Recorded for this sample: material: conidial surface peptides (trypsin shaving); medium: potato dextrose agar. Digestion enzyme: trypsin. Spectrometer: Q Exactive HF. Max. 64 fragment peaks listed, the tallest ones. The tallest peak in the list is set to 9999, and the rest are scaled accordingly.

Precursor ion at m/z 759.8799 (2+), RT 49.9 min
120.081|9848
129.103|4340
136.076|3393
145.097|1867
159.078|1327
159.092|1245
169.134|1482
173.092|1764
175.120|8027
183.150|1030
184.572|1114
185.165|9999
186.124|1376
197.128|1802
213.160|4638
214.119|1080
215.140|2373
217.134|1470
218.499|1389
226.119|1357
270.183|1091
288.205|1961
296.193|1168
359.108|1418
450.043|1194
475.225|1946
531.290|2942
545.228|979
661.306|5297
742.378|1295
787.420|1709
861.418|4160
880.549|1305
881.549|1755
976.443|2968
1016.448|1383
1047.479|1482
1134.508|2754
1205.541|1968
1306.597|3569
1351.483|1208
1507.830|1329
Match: VITASADSIWANDR
Posterior probability: 99%
Mods: none
Theoretical neutral mass: 1517.7474 Da
Mass error: -1.4 ppm
Matched intensity: 54%
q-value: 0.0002
Order taken from the database: V1-I2, S8-I9, A11-D13
Labelled peaks: a2 at 185.17 | y1 at 175.12 | y5 at 661.31 | b2 at 213.16 | y7 at 861.42 | y12 at 1306.60 | y8 at 976.44 | y10 at 1134.51 | int. IT at 215.14 | y11 at 1205.54 | y4 at 475.23 | int. TA-CO at 145.10 | int. IT-H2O at 197.13 | int. TA at 173.09 | y9 at 1047.48 | immonium W at 159.09 | b3-H2O at 296.19